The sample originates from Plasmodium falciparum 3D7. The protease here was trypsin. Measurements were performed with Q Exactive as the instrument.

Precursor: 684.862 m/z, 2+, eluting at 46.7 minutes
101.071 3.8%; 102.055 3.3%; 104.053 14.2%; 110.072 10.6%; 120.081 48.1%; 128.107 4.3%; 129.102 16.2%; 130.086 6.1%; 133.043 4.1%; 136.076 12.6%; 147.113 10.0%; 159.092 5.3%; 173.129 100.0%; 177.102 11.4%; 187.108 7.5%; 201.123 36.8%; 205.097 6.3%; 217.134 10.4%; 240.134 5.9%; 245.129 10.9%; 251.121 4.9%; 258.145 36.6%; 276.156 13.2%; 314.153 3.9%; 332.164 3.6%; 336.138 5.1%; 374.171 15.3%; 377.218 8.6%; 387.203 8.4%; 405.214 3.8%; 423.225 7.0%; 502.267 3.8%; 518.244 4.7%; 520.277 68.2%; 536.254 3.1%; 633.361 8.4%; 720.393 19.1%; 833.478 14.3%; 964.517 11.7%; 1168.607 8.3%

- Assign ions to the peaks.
  147.113	y1
276.156	y2
423.225	y3
520.277	y4
633.361	y5
720.393	y6
833.478	y7
964.517	y8
1168.607	y10
201.123	b2
258.145	b3
405.214	b4
536.254	b5
129.102	y1-H2O
130.086	y1-NH3
502.267	y4-H2O
240.134	b3-H2O
387.203	b4-H2O
518.244	b5-H2O
173.129	a2
377.218	a4
177.102	internal-GF-CO
205.097	internal-GF
217.134	internal-PF-CO
245.129	internal-PF
314.153	internal-MIS-H2O
332.164	internal-MIS
336.138	internal-GFM
374.171	internal-PFE
102.055	Imm-E
104.053	Imm-M
120.081	Imm-F

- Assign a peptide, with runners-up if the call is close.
  - SLGFMISLPFEK	0.99

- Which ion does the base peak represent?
  At m/z 173.129: a2, corresponding to the first 2 residues (SL), charge 1+, minus CO.

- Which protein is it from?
  Lysine decarboxylase-like protein, putative (PF3D7_0413700, Q8I1V0), residues 203 to 214.

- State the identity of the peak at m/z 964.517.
  The identity of the m/z 964.517 peak is y8: the last 8 residues (MISLPFEK), charge 1+.

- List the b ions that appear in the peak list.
  b2, b3, b4 and b5.